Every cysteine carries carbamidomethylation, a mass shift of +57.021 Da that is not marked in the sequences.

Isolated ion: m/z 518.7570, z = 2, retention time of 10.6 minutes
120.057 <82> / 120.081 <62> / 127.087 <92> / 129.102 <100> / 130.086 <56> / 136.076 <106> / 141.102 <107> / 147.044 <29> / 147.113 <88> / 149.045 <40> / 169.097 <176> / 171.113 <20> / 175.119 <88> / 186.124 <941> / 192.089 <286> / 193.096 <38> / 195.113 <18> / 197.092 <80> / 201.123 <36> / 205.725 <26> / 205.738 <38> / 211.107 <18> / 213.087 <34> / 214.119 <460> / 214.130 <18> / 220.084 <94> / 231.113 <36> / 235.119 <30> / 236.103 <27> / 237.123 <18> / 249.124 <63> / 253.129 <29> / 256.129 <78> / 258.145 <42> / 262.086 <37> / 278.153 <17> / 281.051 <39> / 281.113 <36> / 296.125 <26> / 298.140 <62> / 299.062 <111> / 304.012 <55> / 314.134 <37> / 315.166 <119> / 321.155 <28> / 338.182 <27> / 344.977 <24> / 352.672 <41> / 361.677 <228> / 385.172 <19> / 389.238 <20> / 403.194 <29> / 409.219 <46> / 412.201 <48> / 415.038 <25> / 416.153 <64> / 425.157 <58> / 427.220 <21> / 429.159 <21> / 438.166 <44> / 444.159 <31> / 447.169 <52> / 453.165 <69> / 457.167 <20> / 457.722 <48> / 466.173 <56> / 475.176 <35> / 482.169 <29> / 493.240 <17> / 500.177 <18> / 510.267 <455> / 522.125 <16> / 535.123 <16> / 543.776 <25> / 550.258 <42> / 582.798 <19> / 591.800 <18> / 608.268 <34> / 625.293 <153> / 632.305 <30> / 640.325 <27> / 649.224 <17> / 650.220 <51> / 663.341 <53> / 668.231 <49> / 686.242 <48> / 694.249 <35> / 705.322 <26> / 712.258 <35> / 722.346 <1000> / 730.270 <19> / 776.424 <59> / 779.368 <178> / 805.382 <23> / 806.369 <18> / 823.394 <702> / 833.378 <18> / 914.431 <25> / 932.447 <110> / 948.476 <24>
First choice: NVTPDTAYR
Confidence: firm
Share of listed intensity explained: 58% | Bonds covered: 7 of 8 | Organism: Homo sapiens | Residues the ladder does not order: N1-V2
Peaks accounted for: imm. Y 136.076, y1+ 175.119, a2+ 186.124, b2-NH3+ 197.092, int VT 201.123, int PD 213.087, b2+ 214.119, int TPD-H2O 296.125, b3-NH3+ 298.140, int TPD 314.134, b3+ 315.166, y2-NH3+ 321.155, y2+ 338.182, y6-H2O++ 352.672, y6++ 361.677, int PDTA 385.172, y7-H2O++ 403.194, y3+ 409.219, y7++ 412.201, y4-NH3+ 493.240, y4+ 510.267, y5-NH3+ 608.268, y5+ 625.293, y6-NH3+ 705.322, y6+ 722.346, y7-H2O+ 805.382, y7-NH3+ 806.369, y7+ 823.394

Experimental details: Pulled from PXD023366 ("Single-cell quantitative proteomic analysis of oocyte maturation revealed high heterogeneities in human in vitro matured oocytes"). Sample species: Homo sapiens. Sample details: material: oocyte (single cell); time: metaphase II; treatment: in vitro maturation. Digestion enzyme: trypsin. Spectra were recorded on Q Exactive HF using HCD fragmentation.